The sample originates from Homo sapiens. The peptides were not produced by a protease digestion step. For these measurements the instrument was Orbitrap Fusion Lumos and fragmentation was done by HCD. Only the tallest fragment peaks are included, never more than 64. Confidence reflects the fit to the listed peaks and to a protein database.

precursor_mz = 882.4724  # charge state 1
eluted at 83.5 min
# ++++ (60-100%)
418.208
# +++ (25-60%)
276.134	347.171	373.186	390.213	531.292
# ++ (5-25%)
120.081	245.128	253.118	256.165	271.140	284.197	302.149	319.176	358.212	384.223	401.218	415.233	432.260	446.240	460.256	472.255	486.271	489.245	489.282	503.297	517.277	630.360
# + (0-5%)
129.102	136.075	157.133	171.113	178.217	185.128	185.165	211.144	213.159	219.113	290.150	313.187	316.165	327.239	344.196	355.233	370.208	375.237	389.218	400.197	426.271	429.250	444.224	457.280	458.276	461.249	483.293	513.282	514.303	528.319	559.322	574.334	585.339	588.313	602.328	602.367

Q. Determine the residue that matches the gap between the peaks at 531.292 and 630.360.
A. gap=99.068; residue=valine (V); residue mass=99.068

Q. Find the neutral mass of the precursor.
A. 881.465 Da, from (m/z − 1.00728) × 1.

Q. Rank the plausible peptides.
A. AGFAAIVAY (0.98)

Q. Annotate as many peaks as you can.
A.
b_5: 418.208
b_4: 347.171
a_5: 390.213
b_6: 531.292
b_3: 276.134
a_6: 503.297
a_4: 319.176
Imm-F: 120.081
int(AIV): 284.197
int(AAI): 256.165
b_7: 630.360
y_2: 253.118
int(AAIV): 355.233
int(FAA): 290.150
a_7: 602.367
Imm-Y: 136.075
b_6-H2O: 513.282
b_5-H2O: 400.197

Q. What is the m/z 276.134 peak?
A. Peak at m/z 276.134, assigned b_3: the first 3 residues (AGF), charge 1+.